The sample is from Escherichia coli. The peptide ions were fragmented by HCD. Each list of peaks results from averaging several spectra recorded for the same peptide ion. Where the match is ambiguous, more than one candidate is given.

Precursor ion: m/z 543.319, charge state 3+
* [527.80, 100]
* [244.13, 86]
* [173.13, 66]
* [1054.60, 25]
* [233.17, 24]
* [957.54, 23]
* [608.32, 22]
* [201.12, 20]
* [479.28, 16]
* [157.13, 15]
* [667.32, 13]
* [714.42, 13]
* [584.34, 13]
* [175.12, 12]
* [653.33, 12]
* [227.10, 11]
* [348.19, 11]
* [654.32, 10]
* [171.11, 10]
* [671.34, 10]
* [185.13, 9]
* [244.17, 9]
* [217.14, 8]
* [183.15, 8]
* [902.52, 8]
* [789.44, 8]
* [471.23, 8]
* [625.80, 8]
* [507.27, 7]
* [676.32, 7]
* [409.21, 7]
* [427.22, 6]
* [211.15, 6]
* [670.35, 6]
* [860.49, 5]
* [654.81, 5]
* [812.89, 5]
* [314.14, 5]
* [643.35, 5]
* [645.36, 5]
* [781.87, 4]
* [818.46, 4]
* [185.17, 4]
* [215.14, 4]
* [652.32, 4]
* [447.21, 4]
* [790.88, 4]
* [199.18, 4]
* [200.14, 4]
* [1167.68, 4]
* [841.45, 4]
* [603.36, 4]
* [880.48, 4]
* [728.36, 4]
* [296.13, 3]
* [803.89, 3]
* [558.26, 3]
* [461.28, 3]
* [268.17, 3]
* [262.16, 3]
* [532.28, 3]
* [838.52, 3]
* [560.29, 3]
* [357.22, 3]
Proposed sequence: SIFILPPSKIELDR
Certainty: 99%
Elemental formula: C76H126N18O21
Source protein: Guanylate kinase (gmk, P60546)
Protein's organism: Escherichia coli
Order not shown by the fragments: S1-I2, S8-K9, E11-D13
Fragment ions: a2 173.13 | y1 175.12 | internal LP-CO 183.15 | b2 201.12 | internal LP 211.15 | b3 348.19 | b4 461.28 | y8^2+ 479.28 | y9^2+ 527.80 | y4 532.28 | y10^2+ 584.34 | y5 645.36 | y12^2+ 714.42 | y7 860.49 | y8 957.54 | y9 1054.60 | y10 1167.68